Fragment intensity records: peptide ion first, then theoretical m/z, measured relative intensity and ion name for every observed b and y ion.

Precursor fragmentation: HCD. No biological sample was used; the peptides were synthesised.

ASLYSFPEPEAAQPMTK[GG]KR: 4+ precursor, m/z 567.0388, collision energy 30
159.076 6 b(2)
175.119 6 y(1)
272.160 3 b(3)
435.224 2 b(4)
437.750 8 y(6) 2+
457.578 48 y(11) 3+
501.779 3 y(7) 2+
522.256 2 b(5)
532.944 5 y(13) 3+
537.298 5 y(8) 2+
545.352 2 y(3)
572.816 21 y(9) 2+
581.966 3 y(14) 3+
637.338 17 y(10) 2+
646.399 7 y(4)
669.324 7 b(6)
685.864 100 y(11) 2+
750.385 7 y(12) 2+
777.440 4 y(5)
798.912 21 y(13) 2+
874.493 39 y(6)
915.962 5 y(15) 2+
1002.551 6 y(7)
1073.588 3 y(8)
1144.625 3 y(9)

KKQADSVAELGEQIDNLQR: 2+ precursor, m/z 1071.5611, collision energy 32
175.119 7 y(1)
257.197 8 b(2)
303.178 4 y(2)
385.256 6 b(3)
416.262 2 y(3)
456.293 4 b(4)
530.305 25 y(4)
571.320 15 b(5)
645.331 7 y(5)
658.352 5 b(6)
757.420 11 b(7)
758.416 8 y(6)
828.457 6 b(8)
886.474 8 y(7)
943.466 1 y(17) 2+
957.500 8 b(9)
1007.514 9 y(18) 2+
1015.517 5 y(8)
1070.584 8 b(10)
1072.538 100 y(9)
1185.622 18 y(10)
1256.648 1 b(12)
1314.665 13 y(11)
1384.707 1 b(13)
1385.702 28 y(12)
1484.770 6 y(13)
1571.802 16 y(14)
1612.818 4 b(15)
1686.829 6 y(15)
1757.866 7 y(16)
1885.925 5 y(17)
1968.003 1 b(18)

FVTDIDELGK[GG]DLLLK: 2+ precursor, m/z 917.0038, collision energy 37
147.113 37 y(1)
247.144 100 b(2)
260.197 42 y(2)
348.192 18 b(3)
373.281 13 y(3)
463.219 38 b(4)
486.365 33 y(4)
601.392 35 y(5)
843.530 21 y(6)
900.551 79 y(7)
1013.635 39 y(8)
1142.678 21 y(9)
1257.705 54 y(10)
1370.789 10 y(11)
1485.816 11 y(12)
1586.864 18 y(13)

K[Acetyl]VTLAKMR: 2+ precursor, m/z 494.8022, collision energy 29
175.119 8 y(1)
270.181 18 b(2)
306.159 4 y(2)
360.215 10 y(6) 2+
371.229 11 b(3)
409.749 2 y(7) 2+
434.254 8 y(3)
505.292 18 y(4)
618.376 16 y(5)
719.423 100 y(6)
818.492 14 y(7)

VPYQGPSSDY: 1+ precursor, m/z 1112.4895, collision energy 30
182.081 7 y(1)
197.128 37 b(2)
360.192 28 b(3)
384.140 8 y(3)
488.250 56 b(4)
545.272 37 b(5)
568.225 81 y(5)
625.246 100 y(6)
729.357 7 b(7)
753.305 35 y(7)
816.389 8 b(8)
916.368 11 y(8)
931.416 37 b(9)
1013.421 65 y(9)

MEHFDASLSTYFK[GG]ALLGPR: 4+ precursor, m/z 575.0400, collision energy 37
175.119 18 y(1)
261.090 3 b(2)
272.172 17 y(2)
329.193 99 y(3)
330.626 3 b(5) 2+
398.149 37 b(3)
434.772 7 y(7) 2+
442.277 100 y(4)
508.306 14 y(8) 2+
545.218 12 b(4)
555.361 49 y(5)
589.838 7 y(9) 2+
626.398 92 y(6)
640.362 3 y(10) 2+
660.245 26 b(5)
731.282 30 b(6)
818.314 41 b(7)
868.536 42 y(7)
931.398 9 b(8)
1015.605 34 y(8)
1178.668 11 y(9)

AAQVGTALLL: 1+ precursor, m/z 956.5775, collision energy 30
143.081 14 b(2)
271.140 100 b(3)
370.208 51 b(4)
427.230 19 b(5)
528.278 34 b(6)
599.315 77 b(7)
712.399 82 b(8)
825.483 20 b(9)

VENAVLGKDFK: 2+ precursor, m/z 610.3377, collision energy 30
147.113 82 y(1)
229.118 82 b(2)
294.181 100 y(2)
343.161 34 b(3)
409.208 20 y(3)
414.198 56 b(4)
496.282 50 y(9) 2+
513.267 25 b(5)
560.803 37 y(10) 2+
594.325 71 y(5)
707.409 95 y(6)
806.477 63 y(7)
877.514 37 y(8)
926.494 51 b(9)
991.557 79 y(9)
1120.600 13 y(10)

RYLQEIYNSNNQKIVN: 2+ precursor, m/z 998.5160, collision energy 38
433.256 15 b(3)
473.308 7 y(4)
561.314 25 b(4)
690.357 100 b(5)
698.336 8 b(11) 2+
803.441 77 b(6)
882.955 28 b(14) 2+
966.504 61 b(7)
1080.547 51 b(8)
1167.579 22 b(9)
1281.622 45 b(10)
1395.665 42 b(11)
1523.724 29 b(12)

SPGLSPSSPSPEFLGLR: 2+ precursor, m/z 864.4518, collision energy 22
175.119 6 y(1)
185.092 5 b(2)
242.114 14 b(3)
288.203 1 y(2)
345.224 9 y(3)
355.198 41 b(4)
442.230 100 b(5)
458.309 4 y(4)
539.282 2 b(6)
551.798 1 y(10) 2+
605.377 5 y(5)
626.314 8 b(7)
643.841 34 y(12) 2+
687.357 42 y(13) 2+
713.346 23 b(8)
743.899 4 y(14) 2+
772.409 15 y(15) 2+
820.936 17 y(16) 2+
831.472 10 y(7)
897.431 5 b(10)
918.504 3 y(8)
1015.557 41 y(9)
1102.589 10 y(10)
1123.527 2 b(12)
1189.621 4 y(11)
1270.595 2 b(13)
1286.674 95 y(12)
1373.706 40 y(13)
1383.679 3 b(14)
1543.812 4 y(15)
1553.785 3 b(16)

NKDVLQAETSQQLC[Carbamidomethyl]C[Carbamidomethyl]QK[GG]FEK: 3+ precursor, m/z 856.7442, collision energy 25
147.113 18 y(1)
358.172 19 b(3)
423.224 49 y(3)
457.241 35 b(4)
557.244 30 y(7) 2+
570.325 29 b(5)
613.786 24 y(8) 2+
671.833 33 b(12) 2+
698.383 27 b(6)
728.376 28 b(13) 2+
793.420 26 y(5)
835.885 34 y(12) 2+
900.406 33 y(13) 2+
935.925 41 y(14) 2+
953.451 54 y(6)
999.511 24 b(9)
999.954 44 y(15) 2+
1056.496 41 y(16) 2+
1106.030 37 y(17) 2+
1113.482 100 y(7)
1163.544 38 y(18) 2+
1211.560 24 b(19) 2+
1226.566 68 y(8)
1227.591 26 y(19) 2+
1354.624 26 y(9)